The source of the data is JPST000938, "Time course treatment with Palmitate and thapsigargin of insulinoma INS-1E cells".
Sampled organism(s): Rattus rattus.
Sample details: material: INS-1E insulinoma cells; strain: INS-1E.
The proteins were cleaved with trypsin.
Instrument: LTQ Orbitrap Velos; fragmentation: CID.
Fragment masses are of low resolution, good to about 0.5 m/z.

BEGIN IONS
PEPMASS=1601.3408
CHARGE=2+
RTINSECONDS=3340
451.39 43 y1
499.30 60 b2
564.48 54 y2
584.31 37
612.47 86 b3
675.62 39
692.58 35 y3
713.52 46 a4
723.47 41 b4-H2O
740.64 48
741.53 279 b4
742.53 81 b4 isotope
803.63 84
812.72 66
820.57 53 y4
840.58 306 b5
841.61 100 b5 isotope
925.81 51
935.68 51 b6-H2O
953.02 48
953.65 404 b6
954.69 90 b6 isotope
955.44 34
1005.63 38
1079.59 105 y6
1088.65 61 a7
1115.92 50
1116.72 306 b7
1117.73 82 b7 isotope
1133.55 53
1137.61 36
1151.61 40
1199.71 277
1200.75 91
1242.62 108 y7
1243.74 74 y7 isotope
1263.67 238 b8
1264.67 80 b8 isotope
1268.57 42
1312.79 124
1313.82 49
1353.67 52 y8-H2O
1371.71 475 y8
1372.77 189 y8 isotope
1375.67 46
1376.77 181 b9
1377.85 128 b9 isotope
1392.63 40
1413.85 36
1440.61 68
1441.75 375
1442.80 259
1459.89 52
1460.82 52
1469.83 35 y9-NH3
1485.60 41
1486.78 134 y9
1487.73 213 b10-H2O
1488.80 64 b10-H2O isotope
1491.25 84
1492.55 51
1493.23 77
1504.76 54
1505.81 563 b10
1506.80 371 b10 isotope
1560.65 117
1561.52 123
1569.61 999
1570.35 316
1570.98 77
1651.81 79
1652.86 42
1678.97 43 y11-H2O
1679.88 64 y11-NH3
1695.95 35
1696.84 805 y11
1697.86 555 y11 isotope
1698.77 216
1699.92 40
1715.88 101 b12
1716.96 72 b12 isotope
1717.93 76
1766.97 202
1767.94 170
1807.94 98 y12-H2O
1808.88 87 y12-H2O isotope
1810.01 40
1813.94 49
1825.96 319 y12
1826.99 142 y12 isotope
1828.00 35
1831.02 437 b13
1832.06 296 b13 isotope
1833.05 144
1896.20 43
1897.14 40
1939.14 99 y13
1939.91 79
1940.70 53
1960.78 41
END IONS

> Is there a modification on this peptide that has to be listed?
Yes. Reportable: an iTRAQ 8-plex tag on the N-terminus, oxidation on M8, carbamidomethylation on C16 and an iTRAQ 8-plex tag on K21.

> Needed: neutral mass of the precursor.
In daltons, 3200.667, from (m/z − 1.00728) × 2.

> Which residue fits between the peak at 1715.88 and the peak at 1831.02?
The interval measures 115.14 and matches aspartate (D), residue mass 115.03.

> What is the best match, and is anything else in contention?
  [iTRAQ8plex]-HGLEVIYM[Oxidation]IEPIDEYC[Carbamidomethyl]VQQLK[iTRAQ8plex] - 0.99

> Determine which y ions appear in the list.
y1, y2, y3, y4, y6, y7, y8, y9, y11, y12 and y13.

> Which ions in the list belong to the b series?
b2, b3, b4, b5, b6, b7, b8, b9, b10, b12 and b13.

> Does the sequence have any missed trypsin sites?
The peptide contains none.